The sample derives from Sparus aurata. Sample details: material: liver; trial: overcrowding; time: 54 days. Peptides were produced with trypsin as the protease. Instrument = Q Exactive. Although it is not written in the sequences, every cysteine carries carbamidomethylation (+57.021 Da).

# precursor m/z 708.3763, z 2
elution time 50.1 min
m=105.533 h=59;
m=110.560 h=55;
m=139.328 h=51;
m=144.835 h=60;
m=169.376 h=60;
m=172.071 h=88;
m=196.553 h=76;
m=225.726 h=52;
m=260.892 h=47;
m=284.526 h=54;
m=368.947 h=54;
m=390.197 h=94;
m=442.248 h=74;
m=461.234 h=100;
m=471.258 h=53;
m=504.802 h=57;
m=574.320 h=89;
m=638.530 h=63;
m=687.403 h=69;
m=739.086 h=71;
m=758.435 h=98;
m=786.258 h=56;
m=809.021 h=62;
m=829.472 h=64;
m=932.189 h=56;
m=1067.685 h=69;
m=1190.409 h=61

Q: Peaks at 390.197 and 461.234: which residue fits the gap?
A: The difference is 71.037, which corresponds to alanine (A), residue mass 71.037.

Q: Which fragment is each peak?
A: 390.20 is y3 | 461.23 is y4 | 574.32 is y5 | 687.40 is y6 | 758.44 is y7 | 829.47 is y8 | 172.07 is b2

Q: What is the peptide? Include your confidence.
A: {"GNISTNAAIIANEK": 0.99}

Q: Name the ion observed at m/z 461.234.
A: The ion observed at m/z 461.234 is y4. It represents the last 4 residues (ANEK), charge 1+.